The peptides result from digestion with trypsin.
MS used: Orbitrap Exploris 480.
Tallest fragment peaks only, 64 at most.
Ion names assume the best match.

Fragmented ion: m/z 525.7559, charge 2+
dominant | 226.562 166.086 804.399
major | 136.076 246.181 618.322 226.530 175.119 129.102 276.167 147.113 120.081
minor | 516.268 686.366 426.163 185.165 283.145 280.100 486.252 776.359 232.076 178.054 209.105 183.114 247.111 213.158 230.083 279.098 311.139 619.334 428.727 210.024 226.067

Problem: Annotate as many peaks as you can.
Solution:
m/z 804.399: y6
m/z 618.322: y5
m/z 175.119: y1
m/z 276.167: y2
m/z 183.114: b2-CH4SO
m/z 247.111: b2

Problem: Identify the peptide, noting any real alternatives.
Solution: VM[+15.9949]WNVETR
Est. probability: 98%